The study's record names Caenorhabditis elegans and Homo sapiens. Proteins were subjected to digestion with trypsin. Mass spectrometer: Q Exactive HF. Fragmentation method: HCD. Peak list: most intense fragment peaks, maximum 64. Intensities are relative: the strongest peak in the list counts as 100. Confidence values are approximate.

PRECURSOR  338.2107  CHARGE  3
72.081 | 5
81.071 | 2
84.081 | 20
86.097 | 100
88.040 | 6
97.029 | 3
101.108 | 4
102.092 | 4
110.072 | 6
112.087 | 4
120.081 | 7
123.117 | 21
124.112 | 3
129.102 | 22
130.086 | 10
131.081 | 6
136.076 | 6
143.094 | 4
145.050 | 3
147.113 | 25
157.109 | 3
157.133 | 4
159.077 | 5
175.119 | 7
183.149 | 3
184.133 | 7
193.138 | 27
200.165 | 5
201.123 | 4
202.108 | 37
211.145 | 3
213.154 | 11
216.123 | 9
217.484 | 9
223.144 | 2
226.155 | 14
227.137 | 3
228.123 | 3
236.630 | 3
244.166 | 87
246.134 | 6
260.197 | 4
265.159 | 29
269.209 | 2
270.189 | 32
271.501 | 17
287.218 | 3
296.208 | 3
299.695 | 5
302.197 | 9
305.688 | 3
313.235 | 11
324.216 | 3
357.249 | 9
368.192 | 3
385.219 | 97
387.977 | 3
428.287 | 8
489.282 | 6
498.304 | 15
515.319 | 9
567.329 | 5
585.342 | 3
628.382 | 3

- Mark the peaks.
  - 84.081: imm(K-NH3)
- 86.097: imm(L/I)
- 88.040: imm(D)
- 101.108: imm(K)
- 112.087: imm(R-NH3)
- 129.102: y1-H2O
- 130.086: y1-NH3
- 131.081: int SA-CO
- 147.113: y1
- 159.077: int SA
- 183.149: int LP-CO
- 201.123: int IS
- 211.145: int LP
- 226.155: y2-H2O
- 227.137: y2-NH3
- 244.166: y2
- 270.189: b2
- 357.249: y3
- 368.192: b3-NH3
- 385.219: b3
- 428.287: y4
- 498.304: b4
- 515.319: y5
- 567.329: b5-H2O

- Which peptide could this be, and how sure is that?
  RLDISALPK
Estimated probability: 99%

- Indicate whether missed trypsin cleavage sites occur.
  Cleavage was missed after R1, for a total of 1.